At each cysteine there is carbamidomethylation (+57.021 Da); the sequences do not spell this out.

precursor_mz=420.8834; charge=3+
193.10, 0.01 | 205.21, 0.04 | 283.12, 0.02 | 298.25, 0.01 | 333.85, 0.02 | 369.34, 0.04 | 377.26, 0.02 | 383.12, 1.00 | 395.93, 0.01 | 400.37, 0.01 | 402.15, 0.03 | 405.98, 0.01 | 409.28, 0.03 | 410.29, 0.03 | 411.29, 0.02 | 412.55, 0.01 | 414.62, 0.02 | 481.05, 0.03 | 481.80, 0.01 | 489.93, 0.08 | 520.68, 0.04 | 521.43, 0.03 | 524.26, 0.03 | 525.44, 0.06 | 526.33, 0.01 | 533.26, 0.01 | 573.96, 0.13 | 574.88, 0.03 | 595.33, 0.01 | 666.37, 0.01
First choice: GGPAQLAAADPHR
ID confidence: very strong
Mods: none
Calculated mass: 1259.6371 Da
Precursor error: -6.9 ppm
Intensity explained: 74%
Protein: Argonaute-like protein (CHLRE_16g689647v5, A0A2K3CW87)
Neutral mass: 1259.628 Da
Labelled peaks: 409.28 y3, 205.21 y3++, 489.93 y9++, 525.44 y10++, 573.96 y11++, 383.12 y11+++, 283.12 b4

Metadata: This sample is of Chlamydomonas reinhardtii origin. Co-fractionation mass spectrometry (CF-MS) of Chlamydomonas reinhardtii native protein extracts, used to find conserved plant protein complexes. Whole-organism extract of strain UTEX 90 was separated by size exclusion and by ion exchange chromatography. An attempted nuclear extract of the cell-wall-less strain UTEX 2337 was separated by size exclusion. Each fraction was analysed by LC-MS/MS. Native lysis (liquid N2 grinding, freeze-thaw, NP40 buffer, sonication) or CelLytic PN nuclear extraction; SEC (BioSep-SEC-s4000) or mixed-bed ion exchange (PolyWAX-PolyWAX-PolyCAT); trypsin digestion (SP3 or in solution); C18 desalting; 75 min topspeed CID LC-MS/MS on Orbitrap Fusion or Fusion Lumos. Sample details: run type: fraction series; strain: UTEX 2337 (cell wall-less); material: whole cells; extract: nuclear extract (CelLytic PN kit); method: size exclusion fractionation (BioSep-SEC-s4000), Orbitrap Fusion; fraction: 34. The digesting enzyme was trypsin. Expect fragment mass errors of up to 0.5 m/z.